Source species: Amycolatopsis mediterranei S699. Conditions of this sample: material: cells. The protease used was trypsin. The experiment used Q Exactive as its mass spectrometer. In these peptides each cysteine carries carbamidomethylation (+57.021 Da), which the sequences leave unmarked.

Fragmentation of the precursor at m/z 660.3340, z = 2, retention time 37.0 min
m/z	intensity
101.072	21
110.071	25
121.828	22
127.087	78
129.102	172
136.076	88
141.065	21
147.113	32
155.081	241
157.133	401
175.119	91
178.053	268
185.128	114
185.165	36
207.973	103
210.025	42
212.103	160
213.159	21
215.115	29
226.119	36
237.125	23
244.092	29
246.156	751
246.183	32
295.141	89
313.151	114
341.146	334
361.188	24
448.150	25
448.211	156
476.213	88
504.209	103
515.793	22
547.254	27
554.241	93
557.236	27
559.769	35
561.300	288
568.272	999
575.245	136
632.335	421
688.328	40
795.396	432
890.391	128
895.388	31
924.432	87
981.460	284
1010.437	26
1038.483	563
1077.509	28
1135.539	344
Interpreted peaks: 127.09 int PG-CO, 136.08 imm Y, 155.08 int PG, 157.13 a2, 175.12 y1, 185.13 b2, 212.10 int PGG, 244.09 int GGE, 246.16 y2, 341.15 int PGGE, 361.19 y3, 448.21 y4, 504.21 int PGGEY, 561.30 y5, 568.27 y11 2+, 575.25 int PGGEYA, 632.34 y6, 688.33 b7, 795.40 y7, 924.43 y8, 981.46 y9, 1038.48 y10, 1135.54 y11
Proposed peptide: AIPGGEYALSDAR, secure, 99%
Modified residues: none
Molecular formula: C57H90N16O20
Monoisotopic mass: 1318.6517 Da
Precursor mass error: +1.3 ppm
Intensity explained: 79%
Bond coverage: 11 of 12
Protein's organism: Amycolatopsis mediterranei